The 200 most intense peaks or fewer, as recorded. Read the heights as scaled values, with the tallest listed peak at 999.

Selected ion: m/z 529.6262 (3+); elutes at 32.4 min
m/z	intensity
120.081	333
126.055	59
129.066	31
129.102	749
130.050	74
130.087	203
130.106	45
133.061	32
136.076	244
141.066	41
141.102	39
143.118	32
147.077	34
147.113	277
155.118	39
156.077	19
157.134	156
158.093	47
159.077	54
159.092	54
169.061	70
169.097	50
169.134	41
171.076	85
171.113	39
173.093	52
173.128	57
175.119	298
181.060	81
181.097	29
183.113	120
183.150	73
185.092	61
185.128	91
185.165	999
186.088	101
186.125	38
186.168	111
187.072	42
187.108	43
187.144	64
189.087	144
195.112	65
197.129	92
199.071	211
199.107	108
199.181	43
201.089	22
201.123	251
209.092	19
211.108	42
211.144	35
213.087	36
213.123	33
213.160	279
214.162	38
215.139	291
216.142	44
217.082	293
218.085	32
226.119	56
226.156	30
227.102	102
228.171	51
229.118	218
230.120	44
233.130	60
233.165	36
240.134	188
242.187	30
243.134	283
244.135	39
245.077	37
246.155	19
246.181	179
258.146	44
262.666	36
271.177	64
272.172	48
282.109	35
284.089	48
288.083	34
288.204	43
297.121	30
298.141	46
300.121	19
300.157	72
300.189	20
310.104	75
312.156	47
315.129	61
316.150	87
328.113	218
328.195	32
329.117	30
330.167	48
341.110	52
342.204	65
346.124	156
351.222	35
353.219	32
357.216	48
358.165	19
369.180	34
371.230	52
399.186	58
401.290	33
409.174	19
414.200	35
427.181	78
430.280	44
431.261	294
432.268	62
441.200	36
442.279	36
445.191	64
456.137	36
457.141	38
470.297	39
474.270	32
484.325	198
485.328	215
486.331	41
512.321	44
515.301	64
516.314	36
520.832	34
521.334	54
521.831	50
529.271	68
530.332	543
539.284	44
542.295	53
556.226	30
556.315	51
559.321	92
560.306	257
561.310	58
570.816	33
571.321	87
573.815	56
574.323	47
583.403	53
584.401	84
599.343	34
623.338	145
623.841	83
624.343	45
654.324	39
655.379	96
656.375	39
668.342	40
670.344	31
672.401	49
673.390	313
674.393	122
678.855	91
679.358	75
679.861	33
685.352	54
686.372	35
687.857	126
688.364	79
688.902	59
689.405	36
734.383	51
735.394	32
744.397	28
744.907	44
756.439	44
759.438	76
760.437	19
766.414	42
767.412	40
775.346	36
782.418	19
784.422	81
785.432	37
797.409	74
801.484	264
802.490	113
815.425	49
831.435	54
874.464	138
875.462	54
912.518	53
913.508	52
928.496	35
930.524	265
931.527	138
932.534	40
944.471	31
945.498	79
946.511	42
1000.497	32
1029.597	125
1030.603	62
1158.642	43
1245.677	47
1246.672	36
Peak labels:
| m/z | ion |
|---|---|
| 147.113 | y1 +K |
| 246.181 | y2 +V |
| 431.261 | y4 +GQ |
| 560.306 | y5 +E |
| 673.390 | y6 +L |
| 801.484 | y7 +K |
| 930.524 | y8 +E |
| 1029.597 | y9 +V |
| 515.301 | y9(2+) |
| 1158.642 | y10 +E |
| 1245.677 | y11 +S |
| 623.338 | y11(2+) |
| 687.857 | y12(2+) +E |
| 744.397 | y13(2+) +L |
| 213.160 | b2 +VL |
| 342.204 | b3 +E |
| 129.102 | y1-H2O |
| 130.087 | y1-NH3 |
| 228.171 | y2-H2O |
| 357.216 | y3-NH3 |
| 542.295 | y5-H2O |
| 655.379 | y6-H2O |
| 328.195 | y6-H2O(2+) |
| 912.518 | y8-H2O |
| 913.508 | y8-NH3 |
| 570.816 | y10-H2O(2+) |
| 678.855 | y12-H2O(2+) |
| 185.165 | a2 |
| 297.121 | internal EGQ-H2O |
| 298.141 | internal SEV-H2O |
| 300.157 | internal LEG |
| 312.156 | internal LES-H2O |
| 315.129 | internal EGQ |
| 316.150 | internal SEV |
| 328.113 | internal ESE-H2O |
| 330.167 | internal LES |
| 346.124 | internal ESE |
| 353.219 | internal EKL-H2O |
| 371.230 | internal EKL |
| 414.200 | internal EGQV |
| 445.191 | internal ESEV |
| 470.297 | internal VEKL |
| 130.106 | y1-H2O isotope |
| 186.168 | a2 isotope |
| 214.162 | b2 isotope |
| 329.117 | internal ESE-H2O isotope |
| 432.268 | y4 isotope |
| 561.310 | y5 isotope |
| 623.841 | y11(2+) isotope |
| 624.343 | y11(2+) 2nd isotope |
| 674.393 | y6 isotope |
| 679.358 | y12-H2O(2+) isotope |
| 679.861 | y12-H2O(2+) 2nd isotope |
| 688.364 | y12(2+) isotope |
| 802.490 | y7 isotope |
| 931.527 | y8 isotope |
| 932.534 | y8 2nd isotope |
| 1030.603 | y9 isotope |
| 1246.672 | y11 isotope |
Peptide candidates:
* VLESEVEKLEGQVK | confident
Chemical formula: C69H119N17O25
Precursor mass error: +0.3 ppm
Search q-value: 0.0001
Precursor neutral mass: 1585.857 Da
Peptide ends: one end was not made by the enzyme
Order not shown by the fragments: G11-Q12

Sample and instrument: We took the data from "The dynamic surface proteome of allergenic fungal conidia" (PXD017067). Sample details: organism: Alternaria alternata; material: resting conidia. The enzyme used for digestion was trypsin. Source instrument: Q Exactive.